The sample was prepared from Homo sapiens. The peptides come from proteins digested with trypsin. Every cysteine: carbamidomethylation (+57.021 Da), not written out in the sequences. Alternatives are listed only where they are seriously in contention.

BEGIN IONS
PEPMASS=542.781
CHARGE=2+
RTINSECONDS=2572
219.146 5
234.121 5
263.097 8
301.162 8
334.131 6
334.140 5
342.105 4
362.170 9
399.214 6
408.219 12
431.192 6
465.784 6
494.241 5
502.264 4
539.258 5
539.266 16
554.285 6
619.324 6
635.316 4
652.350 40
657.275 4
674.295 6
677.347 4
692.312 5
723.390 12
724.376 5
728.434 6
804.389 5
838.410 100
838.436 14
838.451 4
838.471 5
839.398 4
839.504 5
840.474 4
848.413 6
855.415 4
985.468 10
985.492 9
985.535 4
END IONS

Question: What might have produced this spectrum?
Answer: {"VFDAIMNFK": "near certain"}

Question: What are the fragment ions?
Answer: a2+ at 219.146; FDA internal at 334.140; b3+ at 362.170; y3+ at 408.219; y4+ at 539.266; y5-NH3+ at 635.316; y5+ at 652.350; y6+ at 723.390; y7+ at 838.410; y8+ at 985.492

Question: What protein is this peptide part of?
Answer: Elongation factor 2 (EEF2, P13639), residues 300 to 308.